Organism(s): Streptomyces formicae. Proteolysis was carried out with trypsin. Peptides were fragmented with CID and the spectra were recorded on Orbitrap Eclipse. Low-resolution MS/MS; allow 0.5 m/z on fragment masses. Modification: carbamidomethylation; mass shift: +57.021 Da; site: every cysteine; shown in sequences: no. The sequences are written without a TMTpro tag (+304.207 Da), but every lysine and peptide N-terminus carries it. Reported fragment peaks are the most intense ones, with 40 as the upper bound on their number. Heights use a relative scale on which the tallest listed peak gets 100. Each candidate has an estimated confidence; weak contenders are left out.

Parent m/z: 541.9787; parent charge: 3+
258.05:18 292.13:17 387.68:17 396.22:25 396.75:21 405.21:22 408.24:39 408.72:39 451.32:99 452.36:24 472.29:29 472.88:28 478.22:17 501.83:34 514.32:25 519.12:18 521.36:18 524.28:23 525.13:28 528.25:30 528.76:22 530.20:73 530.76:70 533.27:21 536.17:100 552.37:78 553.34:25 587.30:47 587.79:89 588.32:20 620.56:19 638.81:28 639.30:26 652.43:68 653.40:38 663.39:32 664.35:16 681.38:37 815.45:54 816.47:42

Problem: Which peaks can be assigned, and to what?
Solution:
y4-H2O^2+	396.22
y4^2+	405.21
b4^2+	408.72
y1	451.32
y1 iso1	452.36
b5^2+	472.29
b2-H2O	521.36
precursor-H2O^3+	536.17
y2	552.37
y2 iso1	553.34
b7^2+	587.79
b3	652.43
b3 iso1	653.40
y3	681.38
b4	815.45

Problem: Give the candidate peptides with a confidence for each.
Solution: SFLYQETK
Match probability: 99%
Could also be: none found

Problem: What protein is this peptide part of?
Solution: Fumarate hydratase class I (J4032_05645, A0ABY3WFX1), residues 194 to 201; it is shared, with other genes numbering 1.

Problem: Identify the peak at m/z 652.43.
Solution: m/z 652.43, ion b3, the first 3 residues (SFL), charge 1+.